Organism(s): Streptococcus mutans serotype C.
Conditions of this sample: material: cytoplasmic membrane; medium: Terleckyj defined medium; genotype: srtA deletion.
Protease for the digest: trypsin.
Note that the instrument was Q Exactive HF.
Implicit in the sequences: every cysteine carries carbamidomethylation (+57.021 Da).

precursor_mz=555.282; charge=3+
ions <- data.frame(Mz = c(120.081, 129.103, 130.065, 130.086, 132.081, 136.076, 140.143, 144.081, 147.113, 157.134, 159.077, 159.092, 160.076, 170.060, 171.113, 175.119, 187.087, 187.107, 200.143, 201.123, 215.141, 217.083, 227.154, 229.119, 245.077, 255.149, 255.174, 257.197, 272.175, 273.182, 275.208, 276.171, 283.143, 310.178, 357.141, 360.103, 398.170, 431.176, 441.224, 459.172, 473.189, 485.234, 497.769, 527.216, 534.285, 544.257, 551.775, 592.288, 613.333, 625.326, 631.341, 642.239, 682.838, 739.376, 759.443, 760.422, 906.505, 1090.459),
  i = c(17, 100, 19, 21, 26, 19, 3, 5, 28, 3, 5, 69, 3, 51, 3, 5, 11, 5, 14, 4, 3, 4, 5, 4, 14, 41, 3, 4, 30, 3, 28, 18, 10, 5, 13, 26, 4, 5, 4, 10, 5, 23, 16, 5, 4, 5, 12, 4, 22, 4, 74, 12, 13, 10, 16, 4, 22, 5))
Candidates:
  WLDEDVFKPSGDKK - 0.99
Molecular formula: C76H114N18O24
Monoisotopic mass: 1662.8253 Da
Intensity explained: 65%
Cleavages seen: 9 of 13
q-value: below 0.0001
Observed mass: 1662.824 Da
Order not shown by the fragments: E4-V6, S10-D12
Assignments: 120.08 is immonium F; 129.10 is y_1-H2O; 130.09 is y_1-NH3; 147.11 is y_1; 159.09 is immonium W; 187.11 is y_3-NH3 2+; 201.12 is LD-CO internal; 217.08 is DE-CO internal; 229.12 is LD internal; 245.08 is DE internal; 257.20 is y_2-H2O; 272.18 is a_2; 275.21 is y_2; 276.17 is FK internal; 357.14 is PSGD internal; 360.10 is DED internal; 459.17 is DEDV internal; 473.19 is LDED internal; 485.23 is PSGDK internal; 534.29 is y_5; 613.33 is y_6-H2O; 625.33 is y_11 2+; 631.34 is y_6; 682.84 is y_12 2+; 739.38 is y_13 2+; 759.44 is y_7; 906.51 is y_8